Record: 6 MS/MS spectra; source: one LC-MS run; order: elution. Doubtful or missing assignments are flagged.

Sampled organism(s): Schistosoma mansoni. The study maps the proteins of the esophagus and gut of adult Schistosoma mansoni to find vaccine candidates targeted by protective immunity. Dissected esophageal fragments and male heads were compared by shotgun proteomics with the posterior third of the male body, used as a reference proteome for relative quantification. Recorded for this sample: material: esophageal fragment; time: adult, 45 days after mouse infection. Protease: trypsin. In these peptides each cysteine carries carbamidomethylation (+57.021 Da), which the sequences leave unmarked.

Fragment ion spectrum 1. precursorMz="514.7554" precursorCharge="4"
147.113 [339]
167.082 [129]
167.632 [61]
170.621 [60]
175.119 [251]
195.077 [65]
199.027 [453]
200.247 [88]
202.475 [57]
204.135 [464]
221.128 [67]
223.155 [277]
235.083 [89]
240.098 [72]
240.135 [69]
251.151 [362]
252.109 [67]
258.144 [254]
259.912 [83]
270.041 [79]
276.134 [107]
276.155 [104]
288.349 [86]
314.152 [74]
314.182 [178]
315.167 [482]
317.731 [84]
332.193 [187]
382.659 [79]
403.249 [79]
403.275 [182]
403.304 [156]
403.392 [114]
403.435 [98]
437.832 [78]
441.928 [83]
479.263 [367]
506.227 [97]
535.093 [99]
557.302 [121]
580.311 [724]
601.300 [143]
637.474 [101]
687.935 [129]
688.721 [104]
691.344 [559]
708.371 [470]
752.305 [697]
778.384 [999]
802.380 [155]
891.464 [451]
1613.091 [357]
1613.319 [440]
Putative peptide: SRRPATSSSSTTEQTFQGK
Est. probability: 0.90
Backbone bonds with an ion: 6 of 18 | From protein: Putative signal recognition particle 19 kD protein (G4VIQ2) | Protein positions: 123-141 | Taxon: Schistosoma mansoni | Measured neutral mass: 2054.992 Da
Matched peaks:
m/z 580.311: y5
m/z 691.344: y6-NH3
m/z 315.167: y3-NH3
m/z 708.371: y6
m/z 204.135: y2
m/z 479.263: y4
m/z 147.113: y1
m/z 332.193: y3
m/z 314.182: y3-H2O
m/z 601.300: b12-H2O^2+
m/z 276.155: b5-NH3^2+
m/z 506.227: internal EQTF
m/z 240.135: y4^2+

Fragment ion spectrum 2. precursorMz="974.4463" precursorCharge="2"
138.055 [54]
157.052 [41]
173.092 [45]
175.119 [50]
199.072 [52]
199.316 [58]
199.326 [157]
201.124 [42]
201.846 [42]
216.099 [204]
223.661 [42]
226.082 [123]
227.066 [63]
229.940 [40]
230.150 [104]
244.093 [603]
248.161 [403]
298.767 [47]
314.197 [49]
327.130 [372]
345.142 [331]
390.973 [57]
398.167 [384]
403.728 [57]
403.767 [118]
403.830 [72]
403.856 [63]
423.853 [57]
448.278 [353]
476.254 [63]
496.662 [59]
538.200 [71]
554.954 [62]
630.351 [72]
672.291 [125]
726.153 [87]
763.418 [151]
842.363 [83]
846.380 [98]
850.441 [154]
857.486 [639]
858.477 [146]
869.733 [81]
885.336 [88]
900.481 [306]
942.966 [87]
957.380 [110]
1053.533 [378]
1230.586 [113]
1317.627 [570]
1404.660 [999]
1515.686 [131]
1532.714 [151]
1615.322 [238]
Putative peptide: NETAQSSSNEHSLDSITK
Est. probability: 0.99
Backbone bonds with an ion: 10 of 17 | Measured neutral mass: 1946.878 Da
Matched peaks:
m/z 1404.660: y13
m/z 244.093: b2
m/z 1317.627: y12
m/z 248.161: y2
m/z 398.167: b4-H2O
m/z 327.130: b3-H2O
m/z 448.278: y4
m/z 345.142: b3
m/z 900.481: y8
m/z 216.099: a2
m/z 1532.714: y14
m/z 763.418: y7
m/z 1515.686: y14-NH3
m/z 226.082: b2-H2O
m/z 1230.586: y11
m/z 230.150: y2-H2O
m/z 842.363: b16-NH3^2+
m/z 227.066: b2-NH3
m/z 173.092: internal TA
m/z 201.124: internal SL

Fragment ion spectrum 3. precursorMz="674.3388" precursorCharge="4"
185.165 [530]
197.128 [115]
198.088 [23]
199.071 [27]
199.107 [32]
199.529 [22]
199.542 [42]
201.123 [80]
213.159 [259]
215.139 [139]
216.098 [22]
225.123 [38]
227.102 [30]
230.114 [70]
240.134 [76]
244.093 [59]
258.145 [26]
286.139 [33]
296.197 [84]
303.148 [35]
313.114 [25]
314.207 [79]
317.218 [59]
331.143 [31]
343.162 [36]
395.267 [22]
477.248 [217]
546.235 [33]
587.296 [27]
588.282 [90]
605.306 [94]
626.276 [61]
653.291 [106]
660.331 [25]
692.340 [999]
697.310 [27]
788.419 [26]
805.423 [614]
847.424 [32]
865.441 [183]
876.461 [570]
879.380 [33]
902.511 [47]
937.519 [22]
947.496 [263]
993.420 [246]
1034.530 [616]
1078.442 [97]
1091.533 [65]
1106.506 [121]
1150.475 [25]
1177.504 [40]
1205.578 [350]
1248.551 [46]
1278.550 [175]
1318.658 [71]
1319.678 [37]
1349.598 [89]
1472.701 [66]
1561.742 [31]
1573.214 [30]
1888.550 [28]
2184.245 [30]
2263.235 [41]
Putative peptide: VLTVEDHAPEGGIGDAVSAALSQCGIK
Est. probability: 0.99
Backbone bonds with an ion: 16 of 26 | Measured neutral mass: 2693.326 Da
Matched peaks:
m/z 692.340: y6
m/z 1034.530: y10
m/z 805.423: y7
m/z 876.461: y8
m/z 185.165: a2
m/z 1205.578: b12
m/z 947.496: y9
m/z 213.159: b2
m/z 477.248: y4
m/z 865.441: b8
m/z 215.139: internal LT
m/z 197.128: internal LT-H2O
m/z 605.306: y5
m/z 588.282: y5-NH3
m/z 296.197: b3-H2O
m/z 201.123: internal TV
m/z 314.207: b3
m/z 240.134: internal AVS-H2O
m/z 1318.658: b13
m/z 230.114: internal SAA
m/z 1472.701: b15-H2O
m/z 1091.533: b10
m/z 317.218: y3
m/z 244.093: internal EGG
m/z 343.162: internal GIGD
m/z 286.139: internal IGD
m/z 199.107: internal PE-CO
m/z 847.424: b8-H2O
m/z 1561.742: b16
m/z 331.143: internal CGI
m/z 227.102: internal PE
m/z 258.145: internal AVS
m/z 660.331: y13^2+
m/z 198.088: internal SQ-H2O
m/z 395.267: b4-H2O
m/z 216.098: internal SQ

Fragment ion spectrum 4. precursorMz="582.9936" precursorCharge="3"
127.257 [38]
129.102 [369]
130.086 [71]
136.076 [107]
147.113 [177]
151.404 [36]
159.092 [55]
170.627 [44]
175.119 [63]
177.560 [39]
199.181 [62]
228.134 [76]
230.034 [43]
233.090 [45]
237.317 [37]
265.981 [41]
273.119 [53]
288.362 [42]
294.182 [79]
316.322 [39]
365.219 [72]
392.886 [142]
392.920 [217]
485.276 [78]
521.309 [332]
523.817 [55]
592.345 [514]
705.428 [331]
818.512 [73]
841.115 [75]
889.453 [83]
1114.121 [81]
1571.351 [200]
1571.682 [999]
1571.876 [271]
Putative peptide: VSGGALEDSLLIAGVAFK
Est. probability: 0.90
Backbone bonds with an ion: 8 of 17 | From protein: T-complex protein 1 subunit eta (A0A3Q0KPW4) | Protein positions: 201-218 | Taxon: Schistosoma mansoni | Measured neutral mass: 1745.959 Da
Matched peaks:
m/z 592.345: y6
m/z 129.102: y1-H2O
m/z 521.309: y5
m/z 705.428: y7
m/z 147.113: y1
m/z 294.182: y2
m/z 485.276: b6
m/z 228.134: internal AGV
m/z 818.512: y8
m/z 365.219: y3
m/z 130.086: y1-NH3
m/z 273.119: internal SGGA

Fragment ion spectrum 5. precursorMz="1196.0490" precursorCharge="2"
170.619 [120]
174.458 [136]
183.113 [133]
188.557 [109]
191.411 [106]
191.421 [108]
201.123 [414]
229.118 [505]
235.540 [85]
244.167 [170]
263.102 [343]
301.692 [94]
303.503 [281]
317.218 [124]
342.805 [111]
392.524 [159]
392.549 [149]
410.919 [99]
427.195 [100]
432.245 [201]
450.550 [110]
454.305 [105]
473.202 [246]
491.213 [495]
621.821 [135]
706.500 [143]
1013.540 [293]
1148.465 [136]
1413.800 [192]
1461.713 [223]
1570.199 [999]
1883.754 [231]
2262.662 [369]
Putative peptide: EVFDLFDFWDGRDGM[+15.9949]IDAVK
Est. probability: 0.60
Runners-up: other 0.40
Measured neutral mass: 2390.083 Da
Matched peaks:
m/z 229.118: b2
m/z 491.213: b4
m/z 201.123: a2
m/z 1013.540: y10-CH4SO
m/z 473.202: b4-H2O
m/z 1461.713: y13-CH4SO
m/z 432.245: y4
m/z 317.218: y3

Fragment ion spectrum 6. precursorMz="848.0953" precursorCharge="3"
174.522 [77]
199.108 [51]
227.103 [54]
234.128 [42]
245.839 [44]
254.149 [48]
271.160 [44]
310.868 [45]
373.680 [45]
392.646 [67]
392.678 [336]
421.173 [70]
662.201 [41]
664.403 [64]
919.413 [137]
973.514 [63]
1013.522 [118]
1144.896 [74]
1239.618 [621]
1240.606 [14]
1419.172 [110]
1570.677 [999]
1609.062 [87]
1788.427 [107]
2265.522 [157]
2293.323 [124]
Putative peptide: IQDSFAEQLASIPEFSDLGSIFK
Est. probability: 0.60
Runners-up: other 0.40
Measured neutral mass: 2541.264 Da
Matched peaks:
m/z 1239.618: y11
m/z 919.413: b8
m/z 1013.522: y9
m/z 421.173: internal DSFA
m/z 664.403: y6